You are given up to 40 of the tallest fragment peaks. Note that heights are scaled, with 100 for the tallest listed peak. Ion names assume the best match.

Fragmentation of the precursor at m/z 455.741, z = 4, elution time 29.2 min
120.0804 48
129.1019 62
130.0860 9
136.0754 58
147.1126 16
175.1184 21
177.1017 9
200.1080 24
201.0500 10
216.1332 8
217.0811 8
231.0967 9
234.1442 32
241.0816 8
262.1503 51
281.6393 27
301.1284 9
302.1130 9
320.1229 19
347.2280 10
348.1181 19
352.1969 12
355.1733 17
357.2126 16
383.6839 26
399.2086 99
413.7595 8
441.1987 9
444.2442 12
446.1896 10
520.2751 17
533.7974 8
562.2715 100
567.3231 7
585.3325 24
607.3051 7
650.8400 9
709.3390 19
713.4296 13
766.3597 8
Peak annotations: 129.1019 is y1-H2O; 136.0754 is imm(Y); 234.1442 is y2; 585.3325 is y5; 520.2751 is b4; 147.1126 is y1; 357.2126 is b3; 713.4296 is y6; 352.1969 is internal-THI; 347.2280 is y3; 130.0860 is y1-NH3; 650.8400 is y11 2+; 533.7974 is y9-H2O 2+; 413.7595 is y7 2+; 216.1332 is y2-H2O; 567.3231 is y5-H2O; 607.3051 is b5
Peptide matches:
1. KVEYSEEELKTHISK: very high
Modified residues: none | Chemical formula: C80H130N20O28 | Calculated mass: 1818.9363 Da | Source protein: X-ray repair cross-complementing protein 6 (XRCC6, P12956) | Observed mass: 1818.935 Da | Order not fixed by the main ion series: K1-E3, T11-H12

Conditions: The sample derives from Homo sapiens. Experimental condition: clinical group: histologically normal; time: fetal; material: gut; extract: basic reversed-phase peptide fractionation; method: basic reversed-phase fractionation, LTQ Orbitrap Elite; fraction: 17. Fragmentation technique: HCD.